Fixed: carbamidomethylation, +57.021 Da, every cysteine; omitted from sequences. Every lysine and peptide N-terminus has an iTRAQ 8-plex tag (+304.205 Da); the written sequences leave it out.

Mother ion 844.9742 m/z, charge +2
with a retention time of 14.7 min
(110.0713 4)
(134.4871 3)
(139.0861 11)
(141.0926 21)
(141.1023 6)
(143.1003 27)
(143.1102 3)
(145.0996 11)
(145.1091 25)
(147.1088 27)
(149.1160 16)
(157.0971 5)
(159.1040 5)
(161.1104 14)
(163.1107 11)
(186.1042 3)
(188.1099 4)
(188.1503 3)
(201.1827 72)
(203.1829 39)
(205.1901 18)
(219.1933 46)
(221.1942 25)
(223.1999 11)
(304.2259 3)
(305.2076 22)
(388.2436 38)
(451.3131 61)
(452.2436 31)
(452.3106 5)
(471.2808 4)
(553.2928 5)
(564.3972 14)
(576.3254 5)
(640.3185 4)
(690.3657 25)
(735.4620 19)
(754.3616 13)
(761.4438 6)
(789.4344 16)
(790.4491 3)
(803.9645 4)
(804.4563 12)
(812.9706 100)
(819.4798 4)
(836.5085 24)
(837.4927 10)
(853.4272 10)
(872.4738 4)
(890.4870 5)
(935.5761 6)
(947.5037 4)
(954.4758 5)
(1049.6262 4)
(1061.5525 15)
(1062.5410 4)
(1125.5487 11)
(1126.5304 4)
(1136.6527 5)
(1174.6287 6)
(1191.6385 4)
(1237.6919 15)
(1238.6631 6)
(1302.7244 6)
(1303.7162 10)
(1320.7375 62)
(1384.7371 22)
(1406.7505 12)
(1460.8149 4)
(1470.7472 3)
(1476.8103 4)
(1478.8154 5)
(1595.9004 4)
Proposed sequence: M(ox)TSNVTGNLK
How sure: secure, 99%
Competing matches: none found
Monoisotopic mass: 1687.9388 Da
Error: -2.9 ppm
Matched intensity: 38%
Backbone bonds with an ion: 8 of 9
Neutral mass: 1687.934 Da
Fragment matches:
305.2076,whole tag
451.3131,y1
452.2436,b1
553.2928,b2
564.3972,y2
576.3254,b3-CH4SO
640.3185,b3
690.3657,b4-CH4SO
735.4620,y4
754.3616,b4
789.4344,b5-CH4SO
812.9706,parent-CH4SO^2
819.4798,y5-NH3
836.5085,y5
853.4272,b5
935.5761,y6
947.5037,b7-CH4SO
954.4758,b6
1049.6262,y7
1125.5487,b8
1136.6527,y8
1174.6287,b9-CH4SO
1237.6919,y9

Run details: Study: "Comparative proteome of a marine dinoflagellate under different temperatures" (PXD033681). The specimen is from Prorocentrum donghaiense. Recorded for this sample: material: cells; medium: K medium in filtered seawater (30 psu); itraq mix: 19, 22, 25 and 28 °C, two biological replicates each. Proteolysis: trypsin. Fragmentation: HCD; instrument: Q Exactive.